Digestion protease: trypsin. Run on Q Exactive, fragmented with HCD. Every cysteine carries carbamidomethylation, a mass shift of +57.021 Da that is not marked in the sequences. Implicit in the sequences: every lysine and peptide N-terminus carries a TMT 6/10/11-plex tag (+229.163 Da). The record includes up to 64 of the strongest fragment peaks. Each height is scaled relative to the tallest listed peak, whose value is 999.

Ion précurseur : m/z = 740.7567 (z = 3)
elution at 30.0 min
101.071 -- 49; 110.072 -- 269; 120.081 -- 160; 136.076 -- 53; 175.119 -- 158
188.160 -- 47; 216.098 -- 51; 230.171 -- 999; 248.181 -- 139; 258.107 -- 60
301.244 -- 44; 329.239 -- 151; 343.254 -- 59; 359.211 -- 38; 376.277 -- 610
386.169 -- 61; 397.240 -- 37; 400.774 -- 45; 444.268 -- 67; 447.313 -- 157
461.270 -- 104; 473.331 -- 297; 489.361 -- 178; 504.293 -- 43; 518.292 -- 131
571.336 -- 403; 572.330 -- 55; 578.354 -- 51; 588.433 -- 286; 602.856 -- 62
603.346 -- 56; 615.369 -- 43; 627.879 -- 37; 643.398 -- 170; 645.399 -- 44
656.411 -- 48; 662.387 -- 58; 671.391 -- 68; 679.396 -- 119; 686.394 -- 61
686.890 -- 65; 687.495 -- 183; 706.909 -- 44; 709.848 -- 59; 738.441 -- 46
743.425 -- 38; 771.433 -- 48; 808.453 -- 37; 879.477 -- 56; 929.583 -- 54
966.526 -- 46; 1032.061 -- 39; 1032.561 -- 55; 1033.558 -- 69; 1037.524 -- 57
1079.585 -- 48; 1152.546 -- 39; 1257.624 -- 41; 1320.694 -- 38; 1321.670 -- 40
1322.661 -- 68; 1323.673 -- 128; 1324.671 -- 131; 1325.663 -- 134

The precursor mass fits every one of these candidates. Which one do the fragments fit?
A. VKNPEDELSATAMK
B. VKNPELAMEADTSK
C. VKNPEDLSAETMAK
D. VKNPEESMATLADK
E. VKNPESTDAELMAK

C fits best.

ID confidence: 99%
Peaks accounted for:
230.171 → tag ion
301.244 → a1
329.239 → b1
376.277 → y1
400.774 → b3(2+)
447.313 → y2
571.336 → b6(2+)
578.354 → y3
627.879 → b7(2+)
662.387 → y4-NH3
671.391 → b8(2+)
679.396 → y4
706.909 → b9(2+)
771.433 → b10(2+)
808.453 → y5
879.477 → y6
966.526 → y7
1079.585 → y8
1323.673 → y10
1324.671 → y10 iso1